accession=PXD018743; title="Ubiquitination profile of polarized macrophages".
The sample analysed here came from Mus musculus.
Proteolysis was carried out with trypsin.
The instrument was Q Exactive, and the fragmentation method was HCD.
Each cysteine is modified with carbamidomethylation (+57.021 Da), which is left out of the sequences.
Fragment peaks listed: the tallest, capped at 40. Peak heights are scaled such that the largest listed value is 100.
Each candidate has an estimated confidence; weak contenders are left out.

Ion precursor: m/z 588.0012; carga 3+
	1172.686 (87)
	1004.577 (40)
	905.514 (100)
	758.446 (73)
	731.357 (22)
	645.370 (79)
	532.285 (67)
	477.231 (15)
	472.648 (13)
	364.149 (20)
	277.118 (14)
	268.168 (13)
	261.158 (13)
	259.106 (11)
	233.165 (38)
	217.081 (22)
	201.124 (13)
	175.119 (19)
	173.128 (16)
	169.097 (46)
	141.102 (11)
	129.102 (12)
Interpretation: LSEFIPAVFLLK(gg)DR (prob. 99%)
Molecular formula: C83H132N20O22
Calculated monoisotopic mass: 1760.9825 Da
Error: -0.4 ppm
Explained intensity: 94%
Cleavages seen: 9 of 13
Taxon: Mus musculus
Measured neutral mass: 1760.982 Da
Residues the ladder does not order: L1-S2, E3-F4, P6-A7, K12-D13
Interpreted peaks: y1 +R (175.119), y3 +K(gg)D (532.285), y4 +L (645.370), y5 +L (758.446), y6 +F (905.514), y7 +V (1004.577), y9 +PA (1172.686), b2 +LS (201.124), b4 +EF (477.231), a2 (173.128), int. PA-CO (141.102), int. PA (169.097), int. SE (217.081), int. FI-CO (233.165), int. EF-H2O (259.106), int. FI (261.158), int. PAV (268.168), int. EF (277.118), int. SEF (364.149)